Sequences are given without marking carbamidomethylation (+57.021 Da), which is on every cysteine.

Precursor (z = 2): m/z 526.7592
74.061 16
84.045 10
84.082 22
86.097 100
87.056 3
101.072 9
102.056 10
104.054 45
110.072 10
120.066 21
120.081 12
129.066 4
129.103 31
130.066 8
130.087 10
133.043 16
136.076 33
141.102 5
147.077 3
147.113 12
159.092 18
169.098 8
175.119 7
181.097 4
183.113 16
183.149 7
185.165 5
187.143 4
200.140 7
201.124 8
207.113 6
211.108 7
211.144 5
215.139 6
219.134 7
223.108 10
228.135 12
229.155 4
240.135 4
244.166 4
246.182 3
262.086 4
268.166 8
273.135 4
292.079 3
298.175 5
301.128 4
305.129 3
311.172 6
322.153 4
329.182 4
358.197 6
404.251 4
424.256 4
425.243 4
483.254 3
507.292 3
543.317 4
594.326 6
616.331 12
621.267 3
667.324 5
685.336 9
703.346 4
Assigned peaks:
imm(T): 74.061
imm(Q-NH3): 84.045
imm(L/I): 86.097
a1: 101.072
y1-H2O: 102.056
imm(M): 104.054
y1: 120.066
imm(C(cam)): 133.043
TL-CO internal: 187.143
a2: 200.140
y2-H2O: 201.124
b2-NH3: 211.108
TL internal: 215.139
y2: 219.134
b2: 228.135
TC internal: 262.086
CM internal: 292.079
b3-H2O: 311.172
b3: 329.182
b4-H2O: 424.256
b4-NH3: 425.243
b5: 543.317
b6-H2O: 685.336
b6: 703.346
Best match: QVTLTCMVT, probability 99%
PTMs: only the fixed ones
Error: -0.3 ppm
Bond coverage: 6 of 8
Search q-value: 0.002
Residues the ladder does not order: Q1-V2, L4-T5

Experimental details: Protein digestion was performed with trypsin. How were the spectra acquired? On Q Exactive HF, using HCD.